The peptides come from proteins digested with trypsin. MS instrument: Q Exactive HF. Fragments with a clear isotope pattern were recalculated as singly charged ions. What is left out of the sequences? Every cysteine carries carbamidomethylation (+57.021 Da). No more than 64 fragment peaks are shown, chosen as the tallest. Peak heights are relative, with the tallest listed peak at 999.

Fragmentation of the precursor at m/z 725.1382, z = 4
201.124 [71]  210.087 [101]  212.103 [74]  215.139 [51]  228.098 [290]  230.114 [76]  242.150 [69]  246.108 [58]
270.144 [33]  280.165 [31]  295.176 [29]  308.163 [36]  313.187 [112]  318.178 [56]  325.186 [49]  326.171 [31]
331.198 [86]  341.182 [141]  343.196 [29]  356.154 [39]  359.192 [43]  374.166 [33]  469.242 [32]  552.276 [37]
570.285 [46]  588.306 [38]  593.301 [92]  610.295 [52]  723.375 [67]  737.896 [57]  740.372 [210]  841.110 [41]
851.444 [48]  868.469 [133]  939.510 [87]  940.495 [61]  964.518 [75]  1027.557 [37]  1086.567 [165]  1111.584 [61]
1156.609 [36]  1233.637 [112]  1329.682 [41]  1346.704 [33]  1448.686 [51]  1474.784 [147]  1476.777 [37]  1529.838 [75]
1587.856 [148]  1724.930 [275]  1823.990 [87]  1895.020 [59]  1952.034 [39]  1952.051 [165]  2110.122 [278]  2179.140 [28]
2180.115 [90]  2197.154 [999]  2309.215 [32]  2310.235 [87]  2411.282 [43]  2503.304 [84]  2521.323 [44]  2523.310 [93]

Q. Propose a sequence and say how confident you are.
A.
1) ASSIQTISGTGAVHLGALFFAKFFQGNK | 99%

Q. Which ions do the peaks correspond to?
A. internal SI 201.124, internal QT-H2O 212.103, internal TI 215.139, b(3)-H2O 228.098, internal QT 230.114, internal IQ 242.150, b(3) 246.108, y(3) 318.178, internal IQT-H2O 325.186, a(4) 331.198, b(4)-H2O 341.182, internal IQT 343.196, b(4) 359.192, b(5)-H2O 469.242, b(6)-H2O 570.285, b(6) 588.306, y(5) 593.301, y(13)²⁺ 737.896, y(6) 740.372, y(7)-NH3 851.444, y(7) 868.469, y(8) 939.510, y(9) 1086.567, y(10) 1233.637, y(11)-NH3 1329.682, y(11) 1346.704, y(13) 1474.784, y(14) 1587.856, y(15) 1724.930, y(16) 1823.990, y(17) 1895.020, y(18) 1952.051, y(20) 2110.122, y(21)-H2O 2179.140, y(21)-NH3 2180.115, y(21) 2197.154, y(22) 2310.235, y(23) 2411.282, y(24)-H2O 2521.323

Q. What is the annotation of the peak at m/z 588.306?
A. Peak m/z 588.306 -> b(6): the first 6 residues (ASSIQT), charge 1+.

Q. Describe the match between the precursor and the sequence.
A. With a calculated m/z of 725.1382, the error comes to 0.0 ppm.

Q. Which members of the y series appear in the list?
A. y3, y5, y6, y7, y8, y9, y10, y11, y13, y14, y15, y16, y17, y18, y20, y21, y22 and y23.

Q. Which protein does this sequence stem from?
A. Aspartate aminotransferase (BJF96_g9095, A0AA45AHJ9), residues 141 to 168; it is shared, with other genes numbering 1.